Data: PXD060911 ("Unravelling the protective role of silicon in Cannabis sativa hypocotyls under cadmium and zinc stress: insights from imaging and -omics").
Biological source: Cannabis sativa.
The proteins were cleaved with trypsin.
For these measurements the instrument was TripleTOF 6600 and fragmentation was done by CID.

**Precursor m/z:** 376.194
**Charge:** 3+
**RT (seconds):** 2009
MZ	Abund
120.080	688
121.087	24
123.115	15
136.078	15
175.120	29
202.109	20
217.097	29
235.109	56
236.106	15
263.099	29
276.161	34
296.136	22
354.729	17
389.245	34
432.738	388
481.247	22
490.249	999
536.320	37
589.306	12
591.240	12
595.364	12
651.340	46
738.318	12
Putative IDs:
#1 FDGRDFLTR, near certain
Molecular formula: C50H75N15O15
Theoretical neutral mass: 1125.5567 Da
Bond coverage: 6 of 8
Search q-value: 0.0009
From protein: Trichome birefringence-like N-terminal domain-containing protein (F8388_025412, A0A7J6G0L6)
Position in protein: 124-132
Protein's organism: Cannabis sativa
Measured neutral mass: 1125.560 Da
Labelled peaks: 175.120: y_1; 389.245: y_3; 536.320: y_4; 651.340: y_5; 432.738: y_7 2+; 490.249: y_8 2+; 263.099: b_2; 296.136: b_5 2+; 738.318: b_6; 481.247: y_8-H2O 2+; 235.109: a_2; 120.080: imm. F